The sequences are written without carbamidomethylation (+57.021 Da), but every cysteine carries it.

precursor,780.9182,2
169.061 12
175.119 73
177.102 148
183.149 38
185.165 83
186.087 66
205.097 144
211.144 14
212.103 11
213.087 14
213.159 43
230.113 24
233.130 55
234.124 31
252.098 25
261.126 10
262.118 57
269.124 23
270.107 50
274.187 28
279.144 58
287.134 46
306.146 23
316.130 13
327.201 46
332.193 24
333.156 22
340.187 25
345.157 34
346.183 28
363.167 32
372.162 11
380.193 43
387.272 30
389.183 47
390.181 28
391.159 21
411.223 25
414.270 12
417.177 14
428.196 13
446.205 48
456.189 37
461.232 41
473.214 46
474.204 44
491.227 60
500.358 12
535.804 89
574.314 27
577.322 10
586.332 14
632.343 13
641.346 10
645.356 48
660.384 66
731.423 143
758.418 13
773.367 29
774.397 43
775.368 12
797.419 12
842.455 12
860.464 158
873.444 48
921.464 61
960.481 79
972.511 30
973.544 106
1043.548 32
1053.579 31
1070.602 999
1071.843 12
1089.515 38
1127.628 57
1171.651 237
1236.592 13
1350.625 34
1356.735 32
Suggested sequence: GFGQTPLEACLLVR [90%]
Molecular formula: C69H113N19O20S; Monoisotopic mass: 1559.8130 Da; Error: +5.7 ppm; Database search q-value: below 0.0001; Residues the ladder does not order: G1-F2
Fragment assignments: 175.119 y(1), 274.187 y(2), 387.272 y(3), 500.358 y(4), 660.384 y(5), 731.423 y(6), 860.464 y(7), 973.544 y(8), 1070.602 y(9), 535.804 y(9)^2+, 1171.651 y(10), 586.332 y(10)^2+, 1356.735 y(12), 205.097 b(2), 262.118 b(3), 390.181 b(4), 491.227 b(5), 842.455 y(7)-H2O, 1053.579 y(9)-NH3, 577.322 y(10)-H2O^2+, 641.346 y(11)-H2O^2+, 372.162 b(4)-H2O, 473.214 b(5)-H2O, 474.204 b(5)-NH3, 177.102 a(2), 234.124 a(3), 183.149 int PL-CO, 185.165 int LV-CO, 186.087 int GQ, 211.144 int PL, 212.103 int QT-H2O, 213.159 int LV, 230.113 int QT, 269.124 int GQT-H2O, 287.134 int GQT, 333.156 int FGQ, 340.187 int PLE, 345.157 int ACL, 411.223 int PLEA

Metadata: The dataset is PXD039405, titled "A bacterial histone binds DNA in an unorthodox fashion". Conditions of this sample: organism: Bdellovibrio bacteriovorus; material: cells; extract: whole cell extract; method: Q Exactive, HCD, 120 min gradient. Protease for the digest: trypsin. Peptide fragmentation: HCD.